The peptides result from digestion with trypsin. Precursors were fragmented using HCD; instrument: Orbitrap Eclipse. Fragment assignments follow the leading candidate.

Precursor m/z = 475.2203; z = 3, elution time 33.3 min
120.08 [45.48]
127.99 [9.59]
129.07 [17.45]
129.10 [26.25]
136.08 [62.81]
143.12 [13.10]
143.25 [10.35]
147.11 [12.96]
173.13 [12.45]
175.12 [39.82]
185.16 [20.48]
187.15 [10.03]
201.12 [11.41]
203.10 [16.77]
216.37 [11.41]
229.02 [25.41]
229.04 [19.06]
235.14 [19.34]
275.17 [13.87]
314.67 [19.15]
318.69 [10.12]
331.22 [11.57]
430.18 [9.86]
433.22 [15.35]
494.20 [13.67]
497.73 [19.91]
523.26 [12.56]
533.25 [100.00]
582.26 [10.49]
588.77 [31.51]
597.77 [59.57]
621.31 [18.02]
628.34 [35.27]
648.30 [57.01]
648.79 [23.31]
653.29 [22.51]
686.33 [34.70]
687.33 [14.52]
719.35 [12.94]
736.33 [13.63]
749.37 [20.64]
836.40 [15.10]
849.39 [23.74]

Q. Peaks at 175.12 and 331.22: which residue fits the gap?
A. Here the gap is 156.10, a match for arginine (R) with its residue mass of 156.10.

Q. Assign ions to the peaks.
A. y_1 +R 175.12; y_2 +R 331.22; y_6++ 433.22; y_7++ +E 497.73; y_8++ +A 533.25; y_9++ +E 597.77; y_10++ +T 648.30; b_2 +GA 129.07; y_5-NH3 719.35; y_9-H2O++ 588.77; immonium F 120.08

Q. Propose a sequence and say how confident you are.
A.
1. GATEAEEEFERR, probability 99%

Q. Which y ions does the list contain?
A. y1, y2, y6, y7, y8, y9 and y10.